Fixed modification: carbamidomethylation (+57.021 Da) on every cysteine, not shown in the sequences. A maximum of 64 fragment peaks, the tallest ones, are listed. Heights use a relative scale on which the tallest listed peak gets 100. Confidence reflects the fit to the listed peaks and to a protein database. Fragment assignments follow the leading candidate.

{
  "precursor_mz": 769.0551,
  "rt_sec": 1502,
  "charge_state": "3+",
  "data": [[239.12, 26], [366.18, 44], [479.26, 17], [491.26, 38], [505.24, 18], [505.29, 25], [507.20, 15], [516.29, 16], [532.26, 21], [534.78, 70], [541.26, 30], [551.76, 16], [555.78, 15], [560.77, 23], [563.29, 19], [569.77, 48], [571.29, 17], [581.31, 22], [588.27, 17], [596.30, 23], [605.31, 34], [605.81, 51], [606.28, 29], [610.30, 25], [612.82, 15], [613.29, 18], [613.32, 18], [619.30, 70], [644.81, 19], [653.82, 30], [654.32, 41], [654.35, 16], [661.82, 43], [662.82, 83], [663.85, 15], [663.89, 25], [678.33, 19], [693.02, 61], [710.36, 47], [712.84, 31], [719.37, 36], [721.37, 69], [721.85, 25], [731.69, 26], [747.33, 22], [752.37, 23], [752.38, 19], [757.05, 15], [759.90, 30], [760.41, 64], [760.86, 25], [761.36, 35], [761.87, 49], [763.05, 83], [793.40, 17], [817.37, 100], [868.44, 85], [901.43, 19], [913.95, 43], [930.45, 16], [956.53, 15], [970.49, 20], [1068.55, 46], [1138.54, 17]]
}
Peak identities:
ion	m/z
y4	505.29
y6	721.37
y7	868.44
y8²⁺	491.26
y9	1068.55
y9²⁺	534.78
y11²⁺	612.82
y16²⁺	913.95
y17²⁺	970.49
y18³⁺	693.02
b3	366.18
b4	479.26
b9²⁺	541.26
b10	1138.54
b10²⁺	569.77
b11²⁺	619.30
b12²⁺	662.82
y12-H2O²⁺	654.35
b10-H2O²⁺	560.77
b11-H2O²⁺	610.30
b12-H2O²⁺	653.82
b13-H2O²⁺	710.36
parent-H2O³⁺	763.05
y11²⁺ isotope	613.32
b12-H2O²⁺ isotope	654.32
Best candidate: IDHIKEDETGVSLFTDKTEK
Confidence: 90%
PTMs: none
Theoretical neutral mass: 2304.1485 Da
Precursor error: -2.2 ppm
Matched intensity: 50%
Bonds covered: 10 of 19
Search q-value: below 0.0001
Precursor neutral mass: 2304.143 Da
Likely co-fragmented peptide: EVDYVIPANDDASK, 2+, precursor 768.36. Ions: b4 507.20, b5 606.28, y8 817.37, y9 930.45

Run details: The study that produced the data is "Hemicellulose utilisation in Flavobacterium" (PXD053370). The sample was taken from Flavobacterium sp. F52. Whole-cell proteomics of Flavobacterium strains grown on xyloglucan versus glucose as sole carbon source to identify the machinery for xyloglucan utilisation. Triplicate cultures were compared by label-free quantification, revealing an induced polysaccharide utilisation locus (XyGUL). Sample details: strain: DSM2064 (UW101); material: whole cells; medium: minimal A medium with glucose. For digestion, trypsin was used. Recorded on Orbitrap Fusion.